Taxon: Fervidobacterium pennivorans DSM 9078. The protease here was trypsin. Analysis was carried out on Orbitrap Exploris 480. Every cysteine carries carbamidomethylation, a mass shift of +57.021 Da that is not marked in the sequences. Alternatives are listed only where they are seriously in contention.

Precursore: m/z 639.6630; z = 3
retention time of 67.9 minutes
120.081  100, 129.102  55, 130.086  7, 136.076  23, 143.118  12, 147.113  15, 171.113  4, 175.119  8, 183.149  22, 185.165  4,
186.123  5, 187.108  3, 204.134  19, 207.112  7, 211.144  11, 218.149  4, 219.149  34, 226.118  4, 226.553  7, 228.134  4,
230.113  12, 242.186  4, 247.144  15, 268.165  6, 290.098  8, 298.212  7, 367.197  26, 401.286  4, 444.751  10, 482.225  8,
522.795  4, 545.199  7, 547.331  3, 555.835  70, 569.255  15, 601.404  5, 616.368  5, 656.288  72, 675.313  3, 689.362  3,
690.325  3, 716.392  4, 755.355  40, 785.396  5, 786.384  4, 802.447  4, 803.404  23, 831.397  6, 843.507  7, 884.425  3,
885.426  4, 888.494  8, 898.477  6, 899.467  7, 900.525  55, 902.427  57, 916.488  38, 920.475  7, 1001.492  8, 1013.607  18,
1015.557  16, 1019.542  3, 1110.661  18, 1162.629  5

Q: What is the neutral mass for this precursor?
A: 1915.967 Da, from (m/z − 1.00728) × 3.

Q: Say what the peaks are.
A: {"147.113": "y1", "204.134": "y2", "367.197": "y3", "482.225": "y4", "569.255": "y5", "656.288": "y6", "755.355": "y7", "902.427": "y8", "1001.492": "y9", "242.186": "b2", "689.362": "b6", "803.404": "b8", "916.488": "b9", "1015.557": "b10", "1162.629": "b11", "129.102": "y1-H2O", "130.086": "y1-NH3", "186.123": "y2-H2O", "187.108": "y2-NH3", "785.396": "b8-H2O", "786.384": "b8-NH3", "898.477": "b9-H2O", "899.467": "b9-NH3", "888.494": "a9", "143.118": "int. GL-CO", "171.113": "int. GL", "219.149": "int. VF-CO", "228.134": "int. GGL", "247.144": "int. VF", "290.098": "int. SSD", "120.081": "imm(F)", "136.076": "imm(Y)"}

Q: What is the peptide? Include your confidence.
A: IKQFGDGGLVFVSSDYGK, confident, 99%